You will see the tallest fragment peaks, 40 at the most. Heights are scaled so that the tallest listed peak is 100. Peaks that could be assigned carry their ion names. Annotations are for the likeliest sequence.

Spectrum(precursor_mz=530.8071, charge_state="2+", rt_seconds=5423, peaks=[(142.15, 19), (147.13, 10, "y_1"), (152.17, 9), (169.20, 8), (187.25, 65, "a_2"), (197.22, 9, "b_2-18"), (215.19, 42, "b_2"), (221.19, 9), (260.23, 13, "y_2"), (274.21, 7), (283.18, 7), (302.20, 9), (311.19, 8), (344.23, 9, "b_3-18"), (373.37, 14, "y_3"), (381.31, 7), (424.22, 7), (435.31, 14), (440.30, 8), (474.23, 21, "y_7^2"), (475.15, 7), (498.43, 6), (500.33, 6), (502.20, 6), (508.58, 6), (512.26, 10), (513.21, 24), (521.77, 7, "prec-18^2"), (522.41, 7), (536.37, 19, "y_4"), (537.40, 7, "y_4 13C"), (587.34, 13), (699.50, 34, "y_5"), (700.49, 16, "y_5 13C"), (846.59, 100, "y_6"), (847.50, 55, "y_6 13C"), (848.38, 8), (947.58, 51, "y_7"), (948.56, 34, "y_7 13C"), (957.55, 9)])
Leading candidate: LTFYYLIK - 0.99
Elemental formula: C55H81N9O12; Calculated monoisotopic mass: 1059.6005 Da; Intensity explained: 70%; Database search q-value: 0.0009; Observed mass: 1059.600 Da; Termini: one end was not made by the enzyme

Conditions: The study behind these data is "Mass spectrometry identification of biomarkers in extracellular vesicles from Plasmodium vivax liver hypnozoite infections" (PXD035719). Sample conditions: material: plasma extracellular vesicles. Digested with trypsin. MS2 spectra: HCD, acquired on Orbitrap Fusion Lumos. Fragment m/z values are accurate only to about 0.5.